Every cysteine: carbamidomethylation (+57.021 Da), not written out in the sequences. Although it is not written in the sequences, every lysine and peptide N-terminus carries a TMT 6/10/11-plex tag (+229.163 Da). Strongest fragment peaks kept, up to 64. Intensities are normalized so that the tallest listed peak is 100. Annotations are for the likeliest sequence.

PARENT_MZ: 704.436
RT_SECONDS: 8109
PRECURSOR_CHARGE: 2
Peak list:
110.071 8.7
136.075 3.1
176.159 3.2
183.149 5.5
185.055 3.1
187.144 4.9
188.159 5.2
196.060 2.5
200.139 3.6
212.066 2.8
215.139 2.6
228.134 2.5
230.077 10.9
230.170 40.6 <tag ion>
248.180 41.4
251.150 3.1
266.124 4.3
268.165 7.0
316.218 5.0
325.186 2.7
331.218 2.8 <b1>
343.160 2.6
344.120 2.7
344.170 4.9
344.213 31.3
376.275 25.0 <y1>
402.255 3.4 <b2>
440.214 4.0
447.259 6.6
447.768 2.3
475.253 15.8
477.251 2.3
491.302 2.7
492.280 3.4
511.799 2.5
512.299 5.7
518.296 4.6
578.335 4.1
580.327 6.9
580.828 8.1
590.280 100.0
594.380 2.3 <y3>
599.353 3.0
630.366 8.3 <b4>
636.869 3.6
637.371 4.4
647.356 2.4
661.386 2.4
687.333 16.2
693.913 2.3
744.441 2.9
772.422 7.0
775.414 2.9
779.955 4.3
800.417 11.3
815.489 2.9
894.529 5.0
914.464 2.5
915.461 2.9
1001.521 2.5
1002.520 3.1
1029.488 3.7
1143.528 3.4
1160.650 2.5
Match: TALDLAAFK, very likely
Modifications: only the fixed ones; Chemical formula: C60[13C]8H112N12[15N]2O17; Monoisotopic mass: 1406.8539 Da; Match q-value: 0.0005

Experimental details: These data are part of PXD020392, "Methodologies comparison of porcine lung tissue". Sample species: Sus scrofa domesticus. Recorded for this sample: material: lung tissue; tmt mix: control and hydrogen sulfide inhalation lung samples; fraction: fraction 4. Proteolysis: trypsin. Spectra were recorded on Orbitrap Fusion Lumos using HCD fragmentation.